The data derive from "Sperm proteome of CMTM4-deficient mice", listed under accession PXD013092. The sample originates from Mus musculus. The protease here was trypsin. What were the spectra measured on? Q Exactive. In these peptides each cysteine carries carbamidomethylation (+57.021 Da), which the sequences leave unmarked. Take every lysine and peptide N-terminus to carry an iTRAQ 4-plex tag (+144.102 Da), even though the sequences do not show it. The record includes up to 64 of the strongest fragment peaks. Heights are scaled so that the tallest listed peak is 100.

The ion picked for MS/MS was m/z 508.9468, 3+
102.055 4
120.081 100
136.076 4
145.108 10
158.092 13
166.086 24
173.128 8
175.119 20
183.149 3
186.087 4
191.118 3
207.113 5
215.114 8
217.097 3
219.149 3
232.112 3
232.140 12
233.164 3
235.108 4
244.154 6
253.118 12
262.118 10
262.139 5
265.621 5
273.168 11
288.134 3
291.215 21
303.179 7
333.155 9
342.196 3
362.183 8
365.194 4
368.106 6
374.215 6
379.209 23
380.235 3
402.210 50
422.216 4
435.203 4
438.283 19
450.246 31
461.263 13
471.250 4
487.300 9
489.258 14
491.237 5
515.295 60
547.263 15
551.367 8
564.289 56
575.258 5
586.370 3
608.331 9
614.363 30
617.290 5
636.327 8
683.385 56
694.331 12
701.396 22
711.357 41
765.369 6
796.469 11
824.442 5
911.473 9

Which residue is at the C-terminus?
R, that is, arginine.

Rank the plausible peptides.
1) QEIVSLFNAFGR [firm]

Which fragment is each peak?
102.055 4 Imm-E
120.081 100 Imm-F
136.076 4 unknown
145.108 10 whole tag
158.092 13 y1-NH3
166.086 24 unknown
173.128 8 unknown
175.119 20 y1
183.149 3 unknown
186.087 4 int(NA)
191.118 3 unknown
207.113 5 unknown
215.114 8 y2-NH3
217.097 3 unknown
219.149 3 unknown
232.112 3 unknown
232.140 12 y2
233.164 3 unknown
235.108 4 unknown
244.154 6 unknown
253.118 12 unknown
262.118 10 int(FN)
262.139 5 unknown
265.621 5 unknown
273.168 11 b1
288.134 3 unknown
291.215 21 unknown
303.179 7 unknown
333.155 9 int(FNA)
342.196 3 unknown
362.183 8 y3-NH3
365.194 4 unknown
368.106 6 unknown
374.215 6 a2
379.209 23 y3
380.235 3 unknown
402.210 50 b2
422.216 4 unknown
435.203 4 unknown
438.283 19 unknown
450.246 31 y4
461.263 13 unknown
471.250 4 unknown
487.300 9 a3
489.258 14 unknown
491.237 5 unknown
515.295 60 b3
547.263 15 y5-NH3
551.367 8 unknown
564.289 56 y5
575.258 5 unknown
586.370 3 a4
608.331 9 unknown
614.363 30 b4
617.290 5 unknown
636.327 8 unknown
683.385 56 b5-H2O
694.331 12 y6-NH3
701.396 22 b5
711.357 41 y6
765.369 6 unknown
796.469 11 b6-H2O
824.442 5 y7
911.473 9 y8

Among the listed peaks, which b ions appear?
b1, b2, b3, b4 and b5.

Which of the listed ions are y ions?
y1, y2, y3, y4, y5, y6, y7 and y8.